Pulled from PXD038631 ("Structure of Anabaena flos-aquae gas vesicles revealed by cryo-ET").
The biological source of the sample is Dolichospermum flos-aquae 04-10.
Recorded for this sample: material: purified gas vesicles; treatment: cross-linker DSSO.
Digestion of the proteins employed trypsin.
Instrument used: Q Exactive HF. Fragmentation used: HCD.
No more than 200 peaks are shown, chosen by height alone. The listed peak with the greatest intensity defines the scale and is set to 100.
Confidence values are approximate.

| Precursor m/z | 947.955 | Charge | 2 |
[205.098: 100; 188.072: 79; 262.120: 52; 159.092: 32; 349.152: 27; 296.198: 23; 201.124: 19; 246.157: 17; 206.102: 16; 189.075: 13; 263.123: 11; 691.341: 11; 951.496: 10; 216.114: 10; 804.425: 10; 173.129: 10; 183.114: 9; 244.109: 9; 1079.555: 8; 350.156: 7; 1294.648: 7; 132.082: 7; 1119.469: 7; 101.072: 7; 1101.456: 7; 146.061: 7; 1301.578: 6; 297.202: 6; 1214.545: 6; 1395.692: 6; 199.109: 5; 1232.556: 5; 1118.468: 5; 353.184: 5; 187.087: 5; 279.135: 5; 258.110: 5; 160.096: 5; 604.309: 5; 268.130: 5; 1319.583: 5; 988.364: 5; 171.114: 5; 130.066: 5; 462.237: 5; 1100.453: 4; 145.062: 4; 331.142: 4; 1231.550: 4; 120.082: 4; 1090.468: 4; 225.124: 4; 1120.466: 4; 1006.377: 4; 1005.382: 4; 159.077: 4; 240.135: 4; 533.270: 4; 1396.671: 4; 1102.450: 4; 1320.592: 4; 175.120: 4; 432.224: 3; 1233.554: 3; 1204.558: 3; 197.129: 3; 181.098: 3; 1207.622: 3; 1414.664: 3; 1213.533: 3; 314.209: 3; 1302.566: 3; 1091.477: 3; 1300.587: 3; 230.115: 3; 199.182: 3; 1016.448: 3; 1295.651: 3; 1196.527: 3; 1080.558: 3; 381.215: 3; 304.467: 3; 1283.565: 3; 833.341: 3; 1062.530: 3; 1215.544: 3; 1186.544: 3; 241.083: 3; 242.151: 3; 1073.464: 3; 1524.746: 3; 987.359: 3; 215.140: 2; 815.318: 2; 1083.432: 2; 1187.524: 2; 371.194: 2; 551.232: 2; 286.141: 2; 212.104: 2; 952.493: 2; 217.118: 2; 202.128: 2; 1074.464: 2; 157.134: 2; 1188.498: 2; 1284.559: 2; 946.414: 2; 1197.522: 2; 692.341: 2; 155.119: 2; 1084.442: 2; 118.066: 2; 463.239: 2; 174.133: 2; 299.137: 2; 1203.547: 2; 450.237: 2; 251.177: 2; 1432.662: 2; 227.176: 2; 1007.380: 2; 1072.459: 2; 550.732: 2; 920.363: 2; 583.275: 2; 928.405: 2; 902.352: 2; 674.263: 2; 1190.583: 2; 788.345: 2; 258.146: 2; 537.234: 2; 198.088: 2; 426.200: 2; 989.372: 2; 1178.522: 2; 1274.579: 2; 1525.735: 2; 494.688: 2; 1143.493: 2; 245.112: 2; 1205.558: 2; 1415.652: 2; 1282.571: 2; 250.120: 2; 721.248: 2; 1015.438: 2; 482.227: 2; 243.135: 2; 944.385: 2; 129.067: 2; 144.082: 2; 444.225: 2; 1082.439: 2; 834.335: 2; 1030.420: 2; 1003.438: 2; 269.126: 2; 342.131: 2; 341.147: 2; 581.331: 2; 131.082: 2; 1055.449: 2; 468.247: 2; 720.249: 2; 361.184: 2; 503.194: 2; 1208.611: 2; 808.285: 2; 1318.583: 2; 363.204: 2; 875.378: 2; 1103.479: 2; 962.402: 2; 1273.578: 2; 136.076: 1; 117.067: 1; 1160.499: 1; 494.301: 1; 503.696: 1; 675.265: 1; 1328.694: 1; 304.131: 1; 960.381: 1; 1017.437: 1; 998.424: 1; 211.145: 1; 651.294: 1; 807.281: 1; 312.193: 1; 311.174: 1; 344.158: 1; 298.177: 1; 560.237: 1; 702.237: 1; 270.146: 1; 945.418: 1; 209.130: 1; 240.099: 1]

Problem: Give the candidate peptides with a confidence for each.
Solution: ELQETSQQFLSATADAR [0.90]

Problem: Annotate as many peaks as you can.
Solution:
mz,ion
101.072,Q immonium
120.082,F immonium
175.120,y1
215.140,a2
225.124,b2-H2O
243.135,b2
246.157,y2
344.158,y3-NH3
353.184,b3-H2O
361.184,y3
371.194,b3
432.224,y4
482.227,b4-H2O
533.270,y5
583.275,b5-H2O
604.309,y6
691.341,y7
692.341,y7 iso1
804.425,y8
951.496,y9
952.493,y9 iso1
1062.530,y10-NH3
1079.555,y10
1080.558,y10 iso1
1190.583,y11-NH3
1207.622,y11
1294.648,y12
1295.651,y12 iso1
1395.692,y13
1524.746,y14